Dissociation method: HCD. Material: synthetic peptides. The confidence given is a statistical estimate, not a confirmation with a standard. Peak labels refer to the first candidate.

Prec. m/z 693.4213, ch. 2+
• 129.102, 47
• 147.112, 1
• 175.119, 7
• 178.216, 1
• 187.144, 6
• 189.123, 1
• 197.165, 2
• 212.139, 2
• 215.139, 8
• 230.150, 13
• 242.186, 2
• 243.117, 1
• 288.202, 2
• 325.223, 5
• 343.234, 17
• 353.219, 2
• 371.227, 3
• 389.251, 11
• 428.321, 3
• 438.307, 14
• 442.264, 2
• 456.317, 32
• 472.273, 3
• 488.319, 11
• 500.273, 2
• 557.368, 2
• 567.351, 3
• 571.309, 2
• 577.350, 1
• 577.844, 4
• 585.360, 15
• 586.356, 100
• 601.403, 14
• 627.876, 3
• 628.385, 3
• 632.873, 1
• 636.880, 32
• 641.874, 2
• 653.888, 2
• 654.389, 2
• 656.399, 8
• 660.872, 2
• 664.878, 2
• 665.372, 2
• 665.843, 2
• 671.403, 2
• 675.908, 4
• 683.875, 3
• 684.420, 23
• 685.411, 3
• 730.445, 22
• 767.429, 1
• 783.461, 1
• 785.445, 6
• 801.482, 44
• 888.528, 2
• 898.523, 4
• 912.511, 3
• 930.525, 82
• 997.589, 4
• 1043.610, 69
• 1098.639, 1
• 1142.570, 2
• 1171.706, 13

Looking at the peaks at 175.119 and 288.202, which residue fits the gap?
Here the gap is 113.083, a match for leucine or isoleucine (L/I) with its residue mass of 113.084.

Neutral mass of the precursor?
1384.828 Da. Working: subtract the proton mass 1.00728 from the m/z, then multiply by 2.

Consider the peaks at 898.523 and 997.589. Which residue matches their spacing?
Spacing 99.066 -> valine (V), residue mass 99.068.

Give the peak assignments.
y10++ 586.356; y8 930.525; y9 1043.610; y7 801.482; b4 456.317; y11++ 636.880; precursor-H2O++ 684.420; y6 730.445; b3 343.234; b5 585.360; b4-H2O 438.307; y5 601.403; y10 1171.706; int(TK) 230.150; y4 488.319; y3 389.251; b2 215.139; b6 656.399; y1 175.119; a2 187.144; b7 785.445; b3-H2O 325.223; b9 997.589; y10-NH3++ 577.844; b8 898.523; y8-H2O 912.511; int(KLE) 371.227; b5-H2O 567.351; a4 428.321; y11-H2O++ 627.876; int(TKLE) 472.273; int(KLE-H2O) 353.219; y2 288.202; int(KL) 242.186; a5 557.368; int(KLEA) 442.264; int(TK-H2O) 212.139; y10-H2O++ 577.350; b10 1098.639; b7-H2O 767.429

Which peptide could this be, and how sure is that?
#1 LTKLEAEIVTLR	very strong, 99%

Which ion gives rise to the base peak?
m/z 586.356 is assigned as y10++, that is, the last 10 residues (KLEAEIVTLR), charge 2+.

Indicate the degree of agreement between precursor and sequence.
m/z (calc) = 693.4218; error = -0.7 ppm.

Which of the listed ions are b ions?
b2, b3, b4, b5, b6, b7, b8, b9 and b10.

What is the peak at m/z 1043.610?
The peak at m/z 1043.610 is the ion y9, which here means the last 9 residues (LEAEIVTLR), charge 1+.